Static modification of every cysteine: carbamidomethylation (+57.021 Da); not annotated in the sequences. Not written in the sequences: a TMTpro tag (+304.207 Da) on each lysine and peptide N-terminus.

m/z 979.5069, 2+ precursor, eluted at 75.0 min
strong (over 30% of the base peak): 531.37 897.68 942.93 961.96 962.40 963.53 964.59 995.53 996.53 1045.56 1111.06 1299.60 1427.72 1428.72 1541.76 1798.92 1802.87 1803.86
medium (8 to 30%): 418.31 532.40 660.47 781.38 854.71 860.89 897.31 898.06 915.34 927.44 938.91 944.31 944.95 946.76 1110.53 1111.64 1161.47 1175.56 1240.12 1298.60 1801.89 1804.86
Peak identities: 995.53 [y(9)] | 1110.53 [y(10)] | 1298.60 [y(12)] | 418.31 [b(1)] | 660.47 [b(3)] | 963.53 [b(6)] | 531.37 [b(2) or y(5)] | 1427.72 [y(13) or b(10)]
Possible identities: {"LLETSDYSVDEVAGR": "90%"}
PTMs: only the fixed ones; Calculated mass: 1956.9965 Da; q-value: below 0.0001; Order taken from the database: L2-E3, T4-S5, Y7-R15

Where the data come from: Sample species: Streptomyces formicae. Digestion enzyme: trypsin. Instrument: Orbitrap Eclipse, CID. Expect fragment mass errors of up to 0.5 m/z.